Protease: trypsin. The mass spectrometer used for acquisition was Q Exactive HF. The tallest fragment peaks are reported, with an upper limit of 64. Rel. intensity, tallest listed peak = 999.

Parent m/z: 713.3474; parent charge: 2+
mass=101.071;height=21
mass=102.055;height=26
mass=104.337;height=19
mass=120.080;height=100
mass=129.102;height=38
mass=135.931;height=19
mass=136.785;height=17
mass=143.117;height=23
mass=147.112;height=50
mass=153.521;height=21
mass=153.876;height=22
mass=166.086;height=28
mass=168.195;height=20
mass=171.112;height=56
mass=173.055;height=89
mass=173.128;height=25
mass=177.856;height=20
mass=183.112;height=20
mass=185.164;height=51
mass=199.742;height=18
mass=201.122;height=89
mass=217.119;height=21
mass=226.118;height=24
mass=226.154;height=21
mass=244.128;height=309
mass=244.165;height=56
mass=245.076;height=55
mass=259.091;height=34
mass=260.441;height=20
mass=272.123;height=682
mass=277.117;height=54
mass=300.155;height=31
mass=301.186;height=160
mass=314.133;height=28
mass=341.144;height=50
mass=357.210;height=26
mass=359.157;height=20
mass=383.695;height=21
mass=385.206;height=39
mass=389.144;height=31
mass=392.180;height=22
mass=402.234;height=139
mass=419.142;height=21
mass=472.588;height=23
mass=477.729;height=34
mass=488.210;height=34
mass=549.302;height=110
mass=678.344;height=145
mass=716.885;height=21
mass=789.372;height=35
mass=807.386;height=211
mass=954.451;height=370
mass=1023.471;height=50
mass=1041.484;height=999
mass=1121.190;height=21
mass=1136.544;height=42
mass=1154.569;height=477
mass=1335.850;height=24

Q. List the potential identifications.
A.
1. DGVISFEEFTGPK | confident

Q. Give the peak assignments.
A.
147.11  y1+
244.17  y2+
301.19  y3+
402.23  y4+
549.30  y5+
678.34  y6+
807.39  y7+
954.45  y8+
477.73  y8++
1041.48  y9+
1154.57  y10+
173.06  b2+
272.12  b3+
385.21  b4+
129.10  y1-H2O+
226.15  y2-H2O+
789.37  y7-H2O+
1023.47  y9-H2O+
244.13  a3+
357.21  a4+
173.13  int(IS-CO)
183.11  int(IS-H2O)
201.12  int(IS)
259.09  int(EE)
277.12  int(FE)
102.06  imm(E)
120.08  imm(F)

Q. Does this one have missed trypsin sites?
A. No, none.

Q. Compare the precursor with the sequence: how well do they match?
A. The theoretical m/z is 713.3485, which gives an error of -1.5 ppm.

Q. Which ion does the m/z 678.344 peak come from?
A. Peak m/z 678.344 -> y6+: the last 6 residues (EFTGPK), charge 1+.

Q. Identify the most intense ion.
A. At m/z 1041.484 the ion is y9+, which denotes the last 9 residues (SFEEFTGPK), charge 1+.